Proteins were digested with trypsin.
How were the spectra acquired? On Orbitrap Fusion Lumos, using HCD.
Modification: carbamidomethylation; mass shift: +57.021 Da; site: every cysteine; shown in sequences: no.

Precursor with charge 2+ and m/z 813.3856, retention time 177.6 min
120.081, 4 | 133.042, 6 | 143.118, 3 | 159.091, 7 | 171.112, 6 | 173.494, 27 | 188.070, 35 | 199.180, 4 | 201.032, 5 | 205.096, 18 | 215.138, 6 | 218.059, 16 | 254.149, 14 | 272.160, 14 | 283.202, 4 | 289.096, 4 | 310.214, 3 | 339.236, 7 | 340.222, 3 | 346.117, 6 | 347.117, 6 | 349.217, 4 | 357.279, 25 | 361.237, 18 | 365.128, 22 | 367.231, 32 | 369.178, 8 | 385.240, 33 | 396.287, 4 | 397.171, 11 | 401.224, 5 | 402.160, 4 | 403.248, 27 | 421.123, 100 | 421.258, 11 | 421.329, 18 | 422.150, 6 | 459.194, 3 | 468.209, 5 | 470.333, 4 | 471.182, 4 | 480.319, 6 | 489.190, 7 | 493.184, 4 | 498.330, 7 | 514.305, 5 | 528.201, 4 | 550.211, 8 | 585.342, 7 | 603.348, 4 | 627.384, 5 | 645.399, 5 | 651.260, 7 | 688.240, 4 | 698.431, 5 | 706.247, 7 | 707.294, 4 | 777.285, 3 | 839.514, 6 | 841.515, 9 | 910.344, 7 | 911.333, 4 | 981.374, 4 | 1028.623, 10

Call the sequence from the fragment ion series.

The uncharged mass of the precursor at m/z 813.3856 (2+) is 1624.757 Da.

y series from the C-terminal end, starting value H2O + H+ (19.018):
y1 205.096: +186.078 = W
y2 365.128: +160.032 = C(+57.02)
y3 422.150: +57.022 = G
y4 493.184: +71.034 = A
y5 550.211: +57.027 = G
y6 651.260: +101.049 = T
y 910.344: +259.084 = tentatively C(+57.02) + V, or M + Q, order unknown
y 981.374: +71.030 = A
MH+ - last y ion: 644.39 = a gap (residues unknown)

In the b series, reading runs from the N-terminus and begins at a proton (1.007):
b2 171.112: +170.105 = tentatively A + V, or G + L/I, order unknown
b3 272.160: +101.048 = T
b4 385.240: +113.080 = L/I
b5 498.330: +113.090 = L/I
b6 645.399: +147.069 = F

Sequence with mass gaps: (170.105 Da)TLLFA(259.084 Da)TGAGCW. L = Leu or Ile.

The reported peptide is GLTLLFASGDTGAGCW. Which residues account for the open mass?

GL accounts for the 170.105 gap (calc. 170.106).
SGD accounts for the 259.084 gap (calc. 259.080).
Total: 1624.756 Da calculated, 1624.757 Da from the precursor.

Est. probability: 0.99
Ions assigned: 120.081 is imm F, 133.042 is imm C(cam), 143.118 is a2, 159.091 is imm W, 171.112 is b2, 205.096 is y1, 254.149 is b3-H2O, 272.160 is b3, 289.096 is int AGC, 346.117 is int GAGC, 347.117 is y2-H2O, 365.128 is y2, 367.231 is b4-H2O, 385.240 is b4, 422.150 is y3, 470.333 is a5, 480.319 is b5-H2O, 493.184 is y4, 498.330 is b5, 550.211 is y5, 627.384 is b6-H2O, 645.399 is b6, 651.260 is y6, 698.431 is b7-H2O, 910.344 is y9, 981.374 is y10